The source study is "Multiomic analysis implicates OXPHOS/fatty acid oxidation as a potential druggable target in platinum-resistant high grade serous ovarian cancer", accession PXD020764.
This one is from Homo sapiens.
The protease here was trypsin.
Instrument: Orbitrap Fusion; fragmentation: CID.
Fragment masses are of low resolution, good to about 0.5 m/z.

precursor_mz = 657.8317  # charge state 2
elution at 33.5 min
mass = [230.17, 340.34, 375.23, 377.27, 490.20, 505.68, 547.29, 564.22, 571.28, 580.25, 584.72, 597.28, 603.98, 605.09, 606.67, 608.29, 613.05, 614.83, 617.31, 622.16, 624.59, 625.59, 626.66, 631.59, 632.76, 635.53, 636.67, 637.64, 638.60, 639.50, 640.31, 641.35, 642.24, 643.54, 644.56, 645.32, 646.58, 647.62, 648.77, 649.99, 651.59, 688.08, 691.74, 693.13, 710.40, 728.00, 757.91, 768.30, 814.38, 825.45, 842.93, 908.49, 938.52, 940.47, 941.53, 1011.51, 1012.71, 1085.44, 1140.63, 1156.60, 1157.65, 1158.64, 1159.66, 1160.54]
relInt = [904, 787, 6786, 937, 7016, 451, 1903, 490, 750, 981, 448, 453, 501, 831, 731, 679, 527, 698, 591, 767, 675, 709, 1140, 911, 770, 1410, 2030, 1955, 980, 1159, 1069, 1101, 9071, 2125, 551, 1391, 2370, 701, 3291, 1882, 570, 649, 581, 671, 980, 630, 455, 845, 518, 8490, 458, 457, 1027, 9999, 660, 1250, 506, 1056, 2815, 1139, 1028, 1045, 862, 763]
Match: (+229.16)-FK(+42.01)YDDAER [99%]
Theoretical neutral mass: 1313.6455 Da | Bond coverage: 7 of 7 | Taxon: Homo sapiens | Measured neutral mass: 1313.649 Da
Assigned peaks:
y3+ 375.23
b1+ 377.27
y4+ 490.20
b2+ 547.29
p-H2O++ 648.77
b3+ 710.40
y6+ 768.30
b4+ 825.45
y7+ 938.52
b5+ 940.47
b5+ isotope 941.53
b6+ 1011.51
b7+ 1140.63